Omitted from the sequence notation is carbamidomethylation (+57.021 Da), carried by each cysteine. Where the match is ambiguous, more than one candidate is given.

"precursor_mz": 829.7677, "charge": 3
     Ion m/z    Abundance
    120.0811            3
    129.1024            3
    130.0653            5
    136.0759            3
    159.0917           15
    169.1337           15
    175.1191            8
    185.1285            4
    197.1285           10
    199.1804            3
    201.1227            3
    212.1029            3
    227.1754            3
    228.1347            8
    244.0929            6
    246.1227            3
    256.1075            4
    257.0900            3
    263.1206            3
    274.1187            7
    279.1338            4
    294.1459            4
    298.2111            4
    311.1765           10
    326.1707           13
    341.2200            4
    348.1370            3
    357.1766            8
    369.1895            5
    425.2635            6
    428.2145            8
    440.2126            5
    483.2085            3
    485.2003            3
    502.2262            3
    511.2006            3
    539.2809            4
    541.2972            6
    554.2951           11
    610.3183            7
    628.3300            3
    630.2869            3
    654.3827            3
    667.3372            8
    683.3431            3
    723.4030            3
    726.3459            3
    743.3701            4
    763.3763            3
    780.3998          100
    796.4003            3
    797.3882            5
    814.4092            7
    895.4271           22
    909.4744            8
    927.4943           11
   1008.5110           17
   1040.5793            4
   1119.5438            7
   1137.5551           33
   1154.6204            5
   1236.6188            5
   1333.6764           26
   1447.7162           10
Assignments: immonium W = 159.0917, internal PV-CO = 169.1337, y1+ = 175.1191, internal LA = 185.1285, internal PV = 197.1285, internal II-CO = 199.1804, internal SI = 201.1227, internal NP = 212.1029, internal II = 227.1754, internal IN = 228.1347, internal DQ = 244.0929, a2+ = 246.1227, b2-H2O+ = 256.1075, b2+ = 274.1187, internal LAI = 298.2111, internal PVE = 326.1707, internal IIN = 341.2200, internal IDQ = 357.1766, b3-H2O+ = 369.1895, y3+ = 425.2635, internal DQLA = 428.2145, internal NPVE = 440.2126, b4+ = 502.2262, b5+ = 630.2869, y11++ = 667.3372, y5+ = 683.3431, b6-NH3+ = 726.3459, b6+ = 743.3701, y6-NH3+ = 763.3763, y6+ = 780.3998, b7-H2O+ = 796.4003, b7-NH3+ = 797.3882, b7+ = 814.4092, y7+ = 895.4271, b8-H2O+ = 909.4744, b8+ = 927.4943, y8+ = 1008.5110, b9+ = 1040.5793, y9-H2O+ = 1119.5438, y9+ = 1137.5551, b10+ = 1154.6204, y10+ = 1236.6188, y11+ = 1333.6764, y12+ = 1447.7162
Shortlist:
- WSIDQLAIINPVEIDPEEIHR (99%)
Elemental formula: C112H175N29O35
Calculated mass: 2486.2805 Da
Bond coverage: 16 of 20
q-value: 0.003
From protein: Protein aurora borealis (Bora, Q8BS90)
Residues: 58-78

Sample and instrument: The biological material was derived from Mus musculus. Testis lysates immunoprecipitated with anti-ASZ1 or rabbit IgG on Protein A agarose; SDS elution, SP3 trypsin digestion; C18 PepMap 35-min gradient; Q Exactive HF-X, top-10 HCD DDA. Experimental condition: material: testis; genotype: wild type; time: adult; extract: immunoprecipitate. Proteolytic enzyme: trypsin. The software merged each recognised isotope cluster into one peak at charge 1.